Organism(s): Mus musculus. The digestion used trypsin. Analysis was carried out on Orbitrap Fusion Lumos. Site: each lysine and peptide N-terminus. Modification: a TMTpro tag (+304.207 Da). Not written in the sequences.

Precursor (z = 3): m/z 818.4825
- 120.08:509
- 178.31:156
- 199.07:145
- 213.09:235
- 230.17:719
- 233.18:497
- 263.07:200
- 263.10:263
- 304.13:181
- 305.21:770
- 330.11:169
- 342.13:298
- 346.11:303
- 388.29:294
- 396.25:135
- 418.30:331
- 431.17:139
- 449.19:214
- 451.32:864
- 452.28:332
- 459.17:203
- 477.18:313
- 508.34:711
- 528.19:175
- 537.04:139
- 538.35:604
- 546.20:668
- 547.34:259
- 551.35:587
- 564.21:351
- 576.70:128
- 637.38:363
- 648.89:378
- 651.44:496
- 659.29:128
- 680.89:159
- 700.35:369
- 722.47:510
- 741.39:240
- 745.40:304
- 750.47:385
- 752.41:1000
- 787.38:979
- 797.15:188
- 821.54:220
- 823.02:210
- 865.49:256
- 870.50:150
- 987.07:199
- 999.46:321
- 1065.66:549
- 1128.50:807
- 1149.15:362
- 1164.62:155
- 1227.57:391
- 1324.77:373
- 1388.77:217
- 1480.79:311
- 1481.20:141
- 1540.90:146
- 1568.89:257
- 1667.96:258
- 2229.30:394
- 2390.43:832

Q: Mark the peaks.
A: [(451.32, "y1 +K"), (538.35, "y2 +S"), (651.44, "y3 +L"), (722.47, "y4 +A"), (821.54, "y5 +V"), (1065.66, "y7 +PF"), (823.02, "y9++ +KF"), (418.30, "b1 +L"), (547.34, "b2 +E"), (1388.77, "b6"), (745.40, "b4-CH4SO"), (1324.77, "b6-CH4SO"), (1568.89, "b8-CH4SO"), (1667.96, "b9-CH4SO"), (797.15, "p-CH4SO+++"), (120.08, "imm(F)"), (305.21, "tag ion")]

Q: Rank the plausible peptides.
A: LEM(ox)DKFPFVALSK
Confidence: 0.99
Not ruled out: none found

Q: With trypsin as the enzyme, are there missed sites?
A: 1 missed, following K5.

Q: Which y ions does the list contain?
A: y1, y2, y3, y4, y5, y7 and y9.